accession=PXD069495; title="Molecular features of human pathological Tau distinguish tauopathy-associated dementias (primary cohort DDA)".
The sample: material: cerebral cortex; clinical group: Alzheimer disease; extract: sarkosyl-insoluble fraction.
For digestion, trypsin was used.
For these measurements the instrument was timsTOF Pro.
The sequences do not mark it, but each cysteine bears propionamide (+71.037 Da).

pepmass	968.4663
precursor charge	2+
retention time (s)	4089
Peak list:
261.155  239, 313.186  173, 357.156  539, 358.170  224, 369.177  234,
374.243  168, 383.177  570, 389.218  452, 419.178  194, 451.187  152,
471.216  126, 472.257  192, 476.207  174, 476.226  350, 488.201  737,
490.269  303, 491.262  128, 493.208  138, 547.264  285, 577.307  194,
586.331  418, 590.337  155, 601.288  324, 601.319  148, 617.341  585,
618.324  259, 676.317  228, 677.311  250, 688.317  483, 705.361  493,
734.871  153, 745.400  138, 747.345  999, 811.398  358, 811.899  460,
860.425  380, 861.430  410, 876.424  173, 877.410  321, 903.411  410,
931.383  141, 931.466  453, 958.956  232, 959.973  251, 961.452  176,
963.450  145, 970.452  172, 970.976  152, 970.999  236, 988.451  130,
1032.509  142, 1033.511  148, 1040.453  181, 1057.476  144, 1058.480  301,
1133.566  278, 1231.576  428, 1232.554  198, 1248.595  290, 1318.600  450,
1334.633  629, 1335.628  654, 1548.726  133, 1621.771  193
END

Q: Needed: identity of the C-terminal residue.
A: Lysine, symbol K.

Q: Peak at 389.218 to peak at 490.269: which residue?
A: Observed 101.051, residue mass 101.048, matched to threonine (T).

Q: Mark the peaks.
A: y3 +INK at 374.243 | y5 +GW at 617.341 | y6 +Q at 745.400 | y7 +M at 876.424 | y10 +PEE at 1231.576 | y11 +S at 1318.600 | b2 +LF at 261.155 | b3 +Q at 389.218 | b4 +T at 490.269 | b5 +Q at 618.324 | b6 +S at 705.361 | b8 +PE at 931.466 | y8-NH3 at 988.451 | y15-NH3^2+ at 903.411 | b4-H2O at 472.257 | b5-NH3 at 601.288 | b6-NH3 at 688.317 | precursor-NH3^2+ at 959.973 | QTQ internal at 358.170

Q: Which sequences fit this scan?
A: LFQTQSPEEMQGWINK - 99%

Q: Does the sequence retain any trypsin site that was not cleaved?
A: Zero missed sites.

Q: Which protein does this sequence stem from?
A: PH and SEC7 domain-containing protein 3 (PSD3, Q9NYI0), residues 877 to 892.

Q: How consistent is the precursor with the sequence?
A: The m/z should be 968.4671 in theory, so the error is -0.8 ppm.